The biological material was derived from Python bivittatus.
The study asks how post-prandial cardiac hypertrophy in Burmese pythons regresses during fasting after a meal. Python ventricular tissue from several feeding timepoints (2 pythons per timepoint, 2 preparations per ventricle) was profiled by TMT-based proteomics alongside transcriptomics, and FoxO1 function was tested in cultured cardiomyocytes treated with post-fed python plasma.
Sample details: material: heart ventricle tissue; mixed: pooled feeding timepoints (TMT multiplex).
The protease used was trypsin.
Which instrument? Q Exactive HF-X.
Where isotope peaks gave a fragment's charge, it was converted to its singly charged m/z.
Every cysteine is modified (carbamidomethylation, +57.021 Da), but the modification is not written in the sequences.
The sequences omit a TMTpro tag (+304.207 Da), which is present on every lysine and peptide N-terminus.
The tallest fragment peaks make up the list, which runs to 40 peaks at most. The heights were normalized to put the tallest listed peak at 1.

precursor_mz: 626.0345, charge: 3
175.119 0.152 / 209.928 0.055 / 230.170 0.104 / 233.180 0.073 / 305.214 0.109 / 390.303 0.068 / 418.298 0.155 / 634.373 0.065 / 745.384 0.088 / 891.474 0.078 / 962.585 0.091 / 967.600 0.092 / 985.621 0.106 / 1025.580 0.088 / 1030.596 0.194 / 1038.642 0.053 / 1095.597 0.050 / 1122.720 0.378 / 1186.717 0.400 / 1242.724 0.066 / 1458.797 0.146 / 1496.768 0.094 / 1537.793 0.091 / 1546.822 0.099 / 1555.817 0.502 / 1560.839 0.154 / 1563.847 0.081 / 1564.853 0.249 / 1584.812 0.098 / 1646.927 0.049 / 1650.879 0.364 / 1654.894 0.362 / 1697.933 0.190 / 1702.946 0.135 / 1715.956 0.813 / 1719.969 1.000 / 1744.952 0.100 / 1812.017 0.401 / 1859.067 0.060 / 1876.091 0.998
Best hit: LSEQELQHKR, 90%
Chemical formula: C69[13C]14H140N20[15N]4O24; Calculated monoisotopic mass: 1875.0823 Da; Precursor error: -0.4 ppm; Explained intensity: 23%; From protein: MICOS complex subunit MIC60 (IMMT, A0A9F2RAL8); Species: Python bivittatus; Measured neutral mass: 1875.082 Da; Stretches of unproven order: S2-E3, Q4-E5, L6-K9
Ion assignments:
* 175.119 = y1+
* 305.214 = tag ion
* 390.303 = a1+
* 418.298 = b1+
* 634.373 = b3+
* 891.474 = b5+
* 985.621 = y5+
* 1242.724 = y7+
* 1458.797 = y9+
* 1876.091 = p+